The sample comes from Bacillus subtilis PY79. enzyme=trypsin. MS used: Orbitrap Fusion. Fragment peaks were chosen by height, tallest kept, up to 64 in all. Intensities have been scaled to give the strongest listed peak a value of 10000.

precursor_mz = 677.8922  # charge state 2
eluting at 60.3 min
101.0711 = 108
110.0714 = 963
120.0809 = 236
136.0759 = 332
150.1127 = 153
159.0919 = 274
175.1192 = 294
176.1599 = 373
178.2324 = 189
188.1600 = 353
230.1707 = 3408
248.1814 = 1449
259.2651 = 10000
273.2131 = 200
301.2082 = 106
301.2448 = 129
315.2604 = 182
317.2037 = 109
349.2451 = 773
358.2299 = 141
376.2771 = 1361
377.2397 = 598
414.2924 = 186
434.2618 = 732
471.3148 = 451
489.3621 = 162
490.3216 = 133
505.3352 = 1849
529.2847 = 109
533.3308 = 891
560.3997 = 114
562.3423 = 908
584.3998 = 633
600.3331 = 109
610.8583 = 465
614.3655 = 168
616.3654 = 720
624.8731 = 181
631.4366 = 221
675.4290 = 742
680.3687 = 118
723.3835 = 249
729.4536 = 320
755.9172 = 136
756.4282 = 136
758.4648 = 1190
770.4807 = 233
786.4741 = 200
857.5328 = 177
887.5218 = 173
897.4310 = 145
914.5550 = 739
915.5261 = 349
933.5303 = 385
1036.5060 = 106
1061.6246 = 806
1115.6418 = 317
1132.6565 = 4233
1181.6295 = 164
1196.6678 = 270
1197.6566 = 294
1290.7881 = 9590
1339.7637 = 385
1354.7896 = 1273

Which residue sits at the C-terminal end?
Lysine, K.

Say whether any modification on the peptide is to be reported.
Yes (a TMT 6/10/11-plex tag on the N-terminus, oxidation on M4 and a TMT 6/10/11-plex tag on K8).

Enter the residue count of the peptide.
Number of residues: 8.

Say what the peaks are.
ion	m/z
y1 +K[+229.1629]	376.2771
y3 +GE	562.3423
y4 +L	675.4290
b1 +[+229.1629]-F	377.2397
b2 +G	434.2618
b3 +V	533.3308
b4 +M[+15.9949]	680.3687
y5-CH4SO	758.4648
y6-CH4SO	857.5328
y7-CH4SO	914.5550
b4-CH4SO	616.3654
b5-CH4SO	729.4536
b6-CH4SO	786.4741
a1	349.2451
a3	505.3352
precursor	1354.7896
F immonium	120.0809
intact tag	230.1707

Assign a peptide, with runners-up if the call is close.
{"[+229.1629]-FGVM[+15.9949]LGEK[+229.1629]": "99%"}

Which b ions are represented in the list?
b1, b2, b3 and b4.

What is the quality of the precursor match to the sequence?
The m/z calculates to 677.8939, so the error is -2.5 ppm.

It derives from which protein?
Epimerase family protein YfhF (yfhF, O31574), residues 164 to 171.

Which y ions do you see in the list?
y1, y3 and y4.